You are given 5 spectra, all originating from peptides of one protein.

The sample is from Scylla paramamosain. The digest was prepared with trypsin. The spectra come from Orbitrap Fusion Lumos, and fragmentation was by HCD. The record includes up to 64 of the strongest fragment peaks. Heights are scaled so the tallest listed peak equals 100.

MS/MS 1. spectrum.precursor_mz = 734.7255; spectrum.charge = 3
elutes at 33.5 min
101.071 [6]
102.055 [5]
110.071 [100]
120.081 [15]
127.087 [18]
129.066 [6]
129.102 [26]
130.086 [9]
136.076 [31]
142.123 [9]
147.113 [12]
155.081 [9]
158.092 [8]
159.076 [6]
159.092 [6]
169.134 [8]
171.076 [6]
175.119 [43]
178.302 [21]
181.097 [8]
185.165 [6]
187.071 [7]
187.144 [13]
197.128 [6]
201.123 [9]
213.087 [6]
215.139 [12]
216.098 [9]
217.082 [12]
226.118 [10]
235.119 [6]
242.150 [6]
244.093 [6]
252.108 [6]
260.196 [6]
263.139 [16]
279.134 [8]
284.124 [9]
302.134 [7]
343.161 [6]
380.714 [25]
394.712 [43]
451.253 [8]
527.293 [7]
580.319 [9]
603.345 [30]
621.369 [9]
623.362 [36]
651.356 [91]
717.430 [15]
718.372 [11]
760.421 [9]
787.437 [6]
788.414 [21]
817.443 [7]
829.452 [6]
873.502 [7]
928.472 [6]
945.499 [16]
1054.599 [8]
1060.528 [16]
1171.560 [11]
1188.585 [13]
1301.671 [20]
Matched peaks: 175.119 -> y1 +R; 603.345 -> y5; 718.372 -> y6 +D; 817.443 -> y7 +V; 945.499 -> y8 +Q; 1060.528 -> y9 +D; 1188.585 -> y10 +Q; 1301.671 -> y11 +L; 580.319 -> b6; 651.356 -> b7 +A; 788.414 -> b8 +H; 394.712 -> b8(2+); 451.253 -> b9(2+) +I; 158.092 -> y1-NH3; 928.472 -> y8-NH3; 1171.560 -> y10-NH3; 623.362 -> a7; 760.421 -> a8; 127.087 -> internal PG-CO; 129.066 -> internal GA; 155.081 -> internal PG; 201.123 -> internal IS; 216.098 -> internal QD-CO; 226.118 -> internal APG; 242.150 -> internal LQ; 244.093 -> internal QD; 343.161 -> internal DQV; 101.071 -> immonium Q; 110.071 -> immonium H
ID: RPTAPGAHILQDQVDLISDR, secure

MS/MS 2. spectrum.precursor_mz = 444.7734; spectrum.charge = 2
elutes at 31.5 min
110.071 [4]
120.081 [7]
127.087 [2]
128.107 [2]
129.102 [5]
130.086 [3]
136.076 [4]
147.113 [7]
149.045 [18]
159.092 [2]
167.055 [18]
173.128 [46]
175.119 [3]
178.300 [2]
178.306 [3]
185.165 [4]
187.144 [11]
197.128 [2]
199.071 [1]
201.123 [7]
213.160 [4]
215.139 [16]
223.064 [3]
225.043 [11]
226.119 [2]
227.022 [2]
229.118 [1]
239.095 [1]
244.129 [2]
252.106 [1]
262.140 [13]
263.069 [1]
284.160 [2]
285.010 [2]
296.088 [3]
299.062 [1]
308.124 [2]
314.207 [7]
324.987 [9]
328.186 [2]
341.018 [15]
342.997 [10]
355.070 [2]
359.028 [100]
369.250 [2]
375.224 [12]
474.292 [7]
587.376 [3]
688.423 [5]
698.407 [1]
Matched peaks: 147.113 -> y1 +K; 262.140 -> y2 +D; 375.224 -> y3 +L; 474.292 -> y4 +V; 587.376 -> y5 +L; 688.423 -> y6 +T; 201.123 -> b2 +SL; 129.102 -> y1-H2O; 130.086 -> y1-NH3; 244.129 -> y2-H2O; 284.160 -> b3-H2O; 173.128 -> a2; 314.207 -> internal TLV; 328.186 -> internal VLD
ID: SLTLVLDK, secure

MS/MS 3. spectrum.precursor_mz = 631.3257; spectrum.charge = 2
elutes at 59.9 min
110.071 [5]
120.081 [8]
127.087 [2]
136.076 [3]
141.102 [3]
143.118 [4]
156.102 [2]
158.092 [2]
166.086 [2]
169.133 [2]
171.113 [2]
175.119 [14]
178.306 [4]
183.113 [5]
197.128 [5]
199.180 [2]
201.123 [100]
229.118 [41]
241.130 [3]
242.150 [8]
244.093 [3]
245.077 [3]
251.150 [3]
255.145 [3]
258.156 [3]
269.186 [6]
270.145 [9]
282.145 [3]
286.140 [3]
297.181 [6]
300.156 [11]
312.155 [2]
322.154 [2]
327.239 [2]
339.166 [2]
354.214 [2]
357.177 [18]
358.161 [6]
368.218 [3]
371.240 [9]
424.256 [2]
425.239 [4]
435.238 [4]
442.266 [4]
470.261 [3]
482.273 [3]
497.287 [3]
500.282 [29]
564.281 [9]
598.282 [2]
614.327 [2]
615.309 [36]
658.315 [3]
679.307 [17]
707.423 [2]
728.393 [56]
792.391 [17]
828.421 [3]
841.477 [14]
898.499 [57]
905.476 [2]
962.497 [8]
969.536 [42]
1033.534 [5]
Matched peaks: 175.119 -> y1 +R; 322.154 -> y2 +M(ox); 435.238 -> y3 +L; 564.281 -> y4 +E; 679.307 -> y5 +D; 792.391 -> y6 +L; 905.476 -> y7 +L; 962.497 -> y8 +G; 1033.534 -> y9 +A; 229.118 -> b2 +DL; 300.156 -> b3 +A; 357.177 -> b4 +G; 470.261 -> b5 +L; 158.092 -> y1-NH3; 258.156 -> y2-CH4SO; 371.240 -> y3-CH4SO; 500.282 -> y4-CH4SO; 615.309 -> y5-CH4SO; 728.393 -> y6-CH4SO; 841.477 -> y7-CH4SO; 898.499 -> y8-CH4SO; 969.536 -> y9-CH4SO; 282.145 -> b3-H2O; 339.166 -> b4-H2O; 201.123 -> a2; 442.266 -> a5; 143.118 -> internal GL-CO; 171.113 -> internal GL; 242.150 -> internal LAG; 245.077 -> internal DE; 358.161 -> internal LDE
ID: DLAGLLDELM(ox)R, secure

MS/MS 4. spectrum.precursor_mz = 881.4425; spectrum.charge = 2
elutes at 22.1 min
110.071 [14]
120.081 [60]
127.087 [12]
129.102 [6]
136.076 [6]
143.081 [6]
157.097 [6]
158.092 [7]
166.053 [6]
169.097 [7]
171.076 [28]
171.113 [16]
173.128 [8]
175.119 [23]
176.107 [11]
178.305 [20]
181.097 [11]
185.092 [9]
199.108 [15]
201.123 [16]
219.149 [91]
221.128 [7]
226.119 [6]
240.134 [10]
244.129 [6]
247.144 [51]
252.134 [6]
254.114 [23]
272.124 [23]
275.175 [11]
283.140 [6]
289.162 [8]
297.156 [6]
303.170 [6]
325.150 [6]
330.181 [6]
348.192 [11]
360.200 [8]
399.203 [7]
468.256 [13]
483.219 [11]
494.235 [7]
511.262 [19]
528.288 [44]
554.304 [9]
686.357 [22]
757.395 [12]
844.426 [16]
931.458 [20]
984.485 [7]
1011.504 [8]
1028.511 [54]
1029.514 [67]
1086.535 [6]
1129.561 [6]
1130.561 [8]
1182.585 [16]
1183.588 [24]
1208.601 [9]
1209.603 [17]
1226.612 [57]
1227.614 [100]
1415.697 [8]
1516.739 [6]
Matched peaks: 175.119 -> y1 +R; 289.162 -> y3 +GG; 360.200 -> y4 +A; 528.288 -> y6 +PA; 686.357 -> y8 +GT; 757.395 -> y9 +A; 844.426 -> y10 +S; 931.458 -> y11 +S; 1028.511 -> y12 +P; 1129.561 -> y13 +T; 1226.612 -> y14 +P; 247.144 -> b2 +FV; 348.192 -> b3 +T; 158.092 -> y1-NH3; 511.262 -> y6-NH3; 1208.601 -> y14-H2O; 330.181 -> b3-H2O; 219.149 -> a2; 143.081 -> internal AA; 157.097 -> internal PS-CO; 169.097 -> internal PA; 171.113 -> internal TP-CO; 173.128 -> internal VT-CO; 181.097 -> internal TP-H2O; 185.092 -> internal PS; 199.108 -> internal TP; 201.123 -> internal VT; 240.134 -> internal PAA; 254.114 -> internal PSS-H2O; 272.124 -> internal PSS; 297.156 -> internal PAAG; 120.081 -> immonium F; 1029.514 -> y12 13C; 1130.561 -> y13 13C
ID: FVTSTPTPSSAGTPAAGGR, secure

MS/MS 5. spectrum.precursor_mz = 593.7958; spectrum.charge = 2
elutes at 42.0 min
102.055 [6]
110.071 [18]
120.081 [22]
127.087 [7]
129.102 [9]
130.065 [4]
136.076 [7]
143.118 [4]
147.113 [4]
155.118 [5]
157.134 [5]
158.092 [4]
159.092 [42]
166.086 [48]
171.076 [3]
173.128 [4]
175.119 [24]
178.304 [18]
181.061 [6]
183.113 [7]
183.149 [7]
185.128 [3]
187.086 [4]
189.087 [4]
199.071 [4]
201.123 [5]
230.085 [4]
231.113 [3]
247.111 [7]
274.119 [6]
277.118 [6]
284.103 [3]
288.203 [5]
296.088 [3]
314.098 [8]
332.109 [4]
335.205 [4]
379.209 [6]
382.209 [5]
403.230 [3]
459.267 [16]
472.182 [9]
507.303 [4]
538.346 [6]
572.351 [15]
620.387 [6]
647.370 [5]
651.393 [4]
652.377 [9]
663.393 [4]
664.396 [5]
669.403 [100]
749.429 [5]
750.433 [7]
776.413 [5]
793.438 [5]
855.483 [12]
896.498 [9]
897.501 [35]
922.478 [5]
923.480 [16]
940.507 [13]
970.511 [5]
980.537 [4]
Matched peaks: 175.119 -> y1 +R; 288.203 -> y2 +L; 459.267 -> y4 +GN; 572.351 -> y5 +L; 669.403 -> y6 +P; 335.205 -> y6(2+); 855.483 -> y7 +W; 970.511 -> y8 +D; 332.109 -> b3 +ESD; 158.092 -> y1-NH3; 652.377 -> y6-NH3; 199.071 -> b2-H2O; 314.098 -> b3-H2O; 102.055 -> a1; 189.087 -> a2; 382.209 -> internal PLGN; 159.092 -> immonium W
ID: ESDWPLGNLR, secure

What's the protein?
Dystonin (O3P69_016548, A0AAW0SHI8).